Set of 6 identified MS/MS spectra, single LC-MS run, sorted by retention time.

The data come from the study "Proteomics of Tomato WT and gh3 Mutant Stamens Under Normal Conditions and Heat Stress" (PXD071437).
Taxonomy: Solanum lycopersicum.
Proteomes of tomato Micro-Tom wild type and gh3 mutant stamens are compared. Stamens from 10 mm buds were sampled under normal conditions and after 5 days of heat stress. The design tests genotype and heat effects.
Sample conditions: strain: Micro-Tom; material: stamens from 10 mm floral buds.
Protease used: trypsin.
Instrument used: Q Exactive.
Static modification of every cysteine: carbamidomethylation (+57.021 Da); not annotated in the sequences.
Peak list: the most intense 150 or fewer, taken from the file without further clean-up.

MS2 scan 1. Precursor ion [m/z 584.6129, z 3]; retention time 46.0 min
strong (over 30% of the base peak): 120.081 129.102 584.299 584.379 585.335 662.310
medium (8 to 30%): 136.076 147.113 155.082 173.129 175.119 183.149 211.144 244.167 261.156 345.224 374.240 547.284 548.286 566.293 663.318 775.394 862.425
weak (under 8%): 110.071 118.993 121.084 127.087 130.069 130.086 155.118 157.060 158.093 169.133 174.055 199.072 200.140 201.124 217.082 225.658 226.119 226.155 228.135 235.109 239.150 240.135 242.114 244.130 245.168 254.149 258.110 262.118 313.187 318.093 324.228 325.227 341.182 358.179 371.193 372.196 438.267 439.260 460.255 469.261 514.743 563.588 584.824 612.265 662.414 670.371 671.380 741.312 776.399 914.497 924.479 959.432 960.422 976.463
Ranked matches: {"QKQDEFNSIDSDVAR": "99%"}
Modifications: none; Calculated monoisotopic mass: 1750.8122 Da; Bond coverage: 8 of 14; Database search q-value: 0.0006; Measured neutral mass: 1750.817 Da
Explained peaks: 175.119 is y1 | 345.224 is y3 | 460.255 is y4 | 547.284 is y5 | 662.310 is y6 | 775.394 is y7 | 862.425 is y8 | 976.463 is y9 | 158.093 is y1-NH3 | 239.150 is b2-H2O | 240.135 is b2-NH3 | 120.081 is b2-H2O^2 | 242.114 is b4-NH3^2 | 612.265 is b5-NH3 | 173.129 is internal SI-CO | 201.124 is internal SI | 262.118 is internal FN | 318.093 is internal DSD | 548.286 is y5+i | 663.318 is y6+i | 776.399 is y7+i

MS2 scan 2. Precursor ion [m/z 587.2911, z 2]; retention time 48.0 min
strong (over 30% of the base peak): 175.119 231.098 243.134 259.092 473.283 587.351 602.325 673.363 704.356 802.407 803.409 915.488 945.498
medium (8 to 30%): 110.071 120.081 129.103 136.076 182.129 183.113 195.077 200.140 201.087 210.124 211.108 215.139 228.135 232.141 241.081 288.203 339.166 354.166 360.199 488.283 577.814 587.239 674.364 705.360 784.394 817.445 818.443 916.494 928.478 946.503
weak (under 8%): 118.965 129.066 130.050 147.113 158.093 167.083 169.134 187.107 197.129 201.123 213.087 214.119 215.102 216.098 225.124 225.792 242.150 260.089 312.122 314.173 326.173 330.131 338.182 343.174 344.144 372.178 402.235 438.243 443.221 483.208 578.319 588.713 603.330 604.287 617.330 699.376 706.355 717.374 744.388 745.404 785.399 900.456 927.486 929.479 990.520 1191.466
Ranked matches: {"EELEAELQGR": "99%"}
Modifications: none; Calculated monoisotopic mass: 1172.5673 Da; Bond coverage: 8 of 9; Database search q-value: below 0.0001; Measured neutral mass: 1172.568 Da
Explained peaks: 175.119 is y1 | 232.141 is y2 | 360.199 is y3 | 473.283 is y4 | 602.325 is y5 | 673.363 is y6 | 802.407 is y7 | 915.488 is y8 | 259.092 is b2 | 372.178 is b3 | 158.093 is y1-NH3 | 343.174 is y3-NH3 | 784.394 is y7-H2O | 241.081 is b2-H2O | 354.166 is b3-H2O | 483.208 is b4-H2O | 231.098 is a2 | 201.087 is internal EA | 215.139 is internal EL-CO | 225.124 is internal EL-H2O | 242.150 is internal LQ | 243.134 is internal EL | 314.173 is internal LEA | 330.131 is internal EAE | 603.330 is y5+i | 674.364 is y6+i | 785.399 is y7-H2O+i | 803.409 is y7+i | 916.494 is y8+i

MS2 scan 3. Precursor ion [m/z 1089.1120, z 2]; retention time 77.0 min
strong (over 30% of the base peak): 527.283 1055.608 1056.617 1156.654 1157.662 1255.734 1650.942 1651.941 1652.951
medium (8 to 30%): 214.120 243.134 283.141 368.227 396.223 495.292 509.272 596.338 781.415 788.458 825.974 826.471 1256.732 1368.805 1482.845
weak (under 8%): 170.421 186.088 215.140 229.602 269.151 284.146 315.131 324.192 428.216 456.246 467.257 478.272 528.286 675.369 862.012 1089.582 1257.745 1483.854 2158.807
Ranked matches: {"ELVNAPANIVTPAVLAEEAKK": "95%"}
Modifications: none; Calculated monoisotopic mass: 2176.2103 Da; Bond coverage: 10 of 20; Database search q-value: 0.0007; Measured neutral mass: 2176.209 Da
Explained peaks: 675.369 is y6 | 788.458 is y7 | 1055.608 is y10 | 1156.654 is y11 | 1255.734 is y12 | 1368.805 is y13 | 1482.845 is y14 | 1650.942 is y16 | 825.974 is y16^2 | 243.134 is b2 | 456.246 is b4 | 527.283 is b5 | 324.192 is b3-H2O | 509.272 is b5-H2O | 215.140 is a2 | 186.088 is internal NA | 214.120 is internal VN | 283.141 is internal NAP | 396.223 is internal PANI | 495.292 is internal PANIV | 596.338 is internal PANIVT | 284.146 is internal NAP+i | 528.286 is b5+i | 826.471 is y16^2+i | 1056.617 is y10+i | 1157.662 is y11+i | 1256.732 is y12+i | 1257.745 is y12+2i | 1483.854 is y14+i | 1651.941 is y16+i | 1652.951 is y16+2i

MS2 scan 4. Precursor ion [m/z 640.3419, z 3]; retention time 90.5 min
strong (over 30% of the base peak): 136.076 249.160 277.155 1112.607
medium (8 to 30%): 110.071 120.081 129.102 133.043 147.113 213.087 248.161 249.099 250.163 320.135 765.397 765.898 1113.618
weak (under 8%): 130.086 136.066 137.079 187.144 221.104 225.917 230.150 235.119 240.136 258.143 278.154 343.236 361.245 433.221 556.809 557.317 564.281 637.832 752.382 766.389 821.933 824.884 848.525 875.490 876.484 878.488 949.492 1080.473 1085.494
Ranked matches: {"LYLSGLCPHELFQLTK": "90%"}
Modifications: only the fixed ones; Calculated monoisotopic mass: 1918.0023 Da; Bond coverage: 6 of 15; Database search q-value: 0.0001; Measured neutral mass: 1918.004 Da
Explained peaks: 147.113 is y1 | 248.161 is y2 | 361.245 is y3 | 1112.607 is y9 | 556.809 is y9^2 | 765.397 is y13^2 | 821.933 is y14^2 | 277.155 is b2 | 129.102 is y1-H2O | 130.086 is y1-NH3 | 230.150 is y2-H2O | 343.236 is y3-H2O | 249.160 is a2 | 235.119 is internal PH | 240.136 is internal LSG-H2O | 258.143 is internal LSG | 110.071 is imm. H | 120.081 is imm. F | 133.043 is imm. C(cam) | 136.076 is imm. Y | 137.079 is imm. Y+i | 250.163 is a2+i | 765.898 is y13^2+i | 1113.618 is y9+i

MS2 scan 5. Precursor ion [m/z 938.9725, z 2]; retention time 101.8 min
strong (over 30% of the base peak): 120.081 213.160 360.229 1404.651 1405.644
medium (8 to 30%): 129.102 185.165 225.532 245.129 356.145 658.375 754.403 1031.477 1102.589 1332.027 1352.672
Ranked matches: {"LVFLPFEESSYATFAR": "90%"}
Modifications: none; Calculated monoisotopic mass: 1875.9407 Da; Bond coverage: 4 of 15; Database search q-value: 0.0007; Measured neutral mass: 1875.930 Da
Explained peaks: 1031.477 is y9 | 1404.651 is y12 | 213.160 is b2 | 360.229 is b3 | 185.165 is a2 | 245.129 is internal PF | 120.081 is imm. F | 1405.644 is y12+i

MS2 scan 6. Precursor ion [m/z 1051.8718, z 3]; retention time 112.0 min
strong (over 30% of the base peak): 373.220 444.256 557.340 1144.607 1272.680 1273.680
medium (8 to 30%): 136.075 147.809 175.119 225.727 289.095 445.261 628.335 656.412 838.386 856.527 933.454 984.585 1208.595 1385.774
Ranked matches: {"TATFCSGILQQLDYGLIQCQSLVLAPTR": "90%"}
Modifications: only the fixed ones; Calculated monoisotopic mass: 3152.5998 Da; Bond coverage: 11 of 27; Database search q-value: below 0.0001; Measured neutral mass: 3152.594 Da
Explained peaks: 175.119 is y1 | 373.220 is y3 | 444.256 is y4 | 557.340 is y5 | 656.412 is y6 | 856.527 is y8 | 984.585 is y9 | 1144.607 is y10 | 1272.680 is y11 | 1385.774 is y12 | 838.386 is b8 | 628.335 is y11-NH3^2 | 933.454 is b9-H2O | 289.095 is internal QC | 136.075 is imm. Y | 445.261 is y4+i | 1273.680 is y11+i